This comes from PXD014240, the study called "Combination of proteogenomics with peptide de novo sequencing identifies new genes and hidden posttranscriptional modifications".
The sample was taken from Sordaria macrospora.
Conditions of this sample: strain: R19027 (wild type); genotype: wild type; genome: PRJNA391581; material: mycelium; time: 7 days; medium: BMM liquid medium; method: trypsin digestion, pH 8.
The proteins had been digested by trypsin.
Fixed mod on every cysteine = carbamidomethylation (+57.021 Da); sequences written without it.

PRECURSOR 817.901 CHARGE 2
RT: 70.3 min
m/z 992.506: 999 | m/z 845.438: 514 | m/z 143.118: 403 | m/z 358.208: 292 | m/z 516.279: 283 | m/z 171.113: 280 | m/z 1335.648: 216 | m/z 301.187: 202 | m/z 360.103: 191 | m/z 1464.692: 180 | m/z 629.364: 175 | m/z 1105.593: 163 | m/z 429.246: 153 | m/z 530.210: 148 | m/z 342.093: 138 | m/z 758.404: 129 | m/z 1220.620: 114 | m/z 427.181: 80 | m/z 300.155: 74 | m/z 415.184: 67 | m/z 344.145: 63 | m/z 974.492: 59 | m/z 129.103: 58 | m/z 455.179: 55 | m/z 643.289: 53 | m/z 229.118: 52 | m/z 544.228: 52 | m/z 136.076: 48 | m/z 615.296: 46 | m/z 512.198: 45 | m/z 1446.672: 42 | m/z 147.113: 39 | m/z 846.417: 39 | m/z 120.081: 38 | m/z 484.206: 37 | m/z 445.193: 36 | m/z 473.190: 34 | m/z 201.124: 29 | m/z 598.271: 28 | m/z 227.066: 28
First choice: AVEDDIFSELSAGPGK [0.99]
Chemical formula: C71H111N17O27
Theoretical neutral mass: 1633.7835 Da
Matched intensity: 93%
Bonds covered: 13 of 15
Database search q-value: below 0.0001
Taxon: Sordaria macrospora
Residues the ladder does not order: A1-V2, P14-G15
Annotation: immonium F (120.081), y1-H2O (129.103), a2 (143.118), y1 (147.113), b2 (171.113), internal LS (201.124), internal VE (229.118), b3 (300.155), y3 (301.187), internal EDD-H2O (342.093), internal VED (344.145), y4 (358.208), internal EDD (360.103), b4 (415.184), y5 (429.246), internal EDDI (473.190), b5-H2O (512.198), y6 (516.279), b5 (530.210), a6 (615.296), y7 (629.364), b6 (643.289), y8 (758.404), y9 (845.438), y10-H2O (974.492), y10 (992.506), y11 (1105.593), y12 (1220.620), y13 (1335.648), y14-H2O (1446.672), y14 (1464.692)